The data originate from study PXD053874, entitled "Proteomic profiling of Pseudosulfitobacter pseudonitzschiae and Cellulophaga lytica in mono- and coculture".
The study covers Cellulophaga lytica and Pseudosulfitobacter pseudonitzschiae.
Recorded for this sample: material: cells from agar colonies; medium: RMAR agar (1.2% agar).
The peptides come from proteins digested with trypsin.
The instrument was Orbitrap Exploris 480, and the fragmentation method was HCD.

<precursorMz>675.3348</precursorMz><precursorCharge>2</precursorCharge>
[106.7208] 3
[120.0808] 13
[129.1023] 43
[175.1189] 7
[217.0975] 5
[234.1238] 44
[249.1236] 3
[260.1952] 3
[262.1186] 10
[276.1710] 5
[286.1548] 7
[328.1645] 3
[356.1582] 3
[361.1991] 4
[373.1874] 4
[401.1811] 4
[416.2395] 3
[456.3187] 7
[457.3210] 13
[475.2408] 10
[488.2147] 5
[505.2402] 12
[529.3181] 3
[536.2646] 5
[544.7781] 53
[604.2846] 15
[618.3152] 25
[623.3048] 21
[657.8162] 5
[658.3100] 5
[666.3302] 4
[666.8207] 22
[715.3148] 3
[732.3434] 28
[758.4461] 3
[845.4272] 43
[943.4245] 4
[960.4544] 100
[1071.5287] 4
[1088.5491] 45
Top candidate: NFKDLQENWR (0.99)
Modifications: none | Formula: C60H88N18O18 | Protein: Chromosome segregation protein (Celly_2408, F0RHF9) | Location: 223-232 | Protein's organism: Cellulophaga lytica | Stretches of unproven order: N1-F2
Matched peaks:
ion	m/z
imm(F)	120.08
y1	175.12
a2	234.12
b2	262.12
FK internal	276.17
y2	361.20
b3-NH3	373.19
y3	475.24
b4-NH3	488.21
b4	505.24
y8-NH3++	536.26
y8++	544.78
y4	604.28
precursor-H2O++	666.33
precursor-NH3++	666.82
y5-NH3	715.31
y5	732.34
y6	845.43
y7-NH3	943.42
y7	960.45
y8-NH3	1071.53
y8	1088.55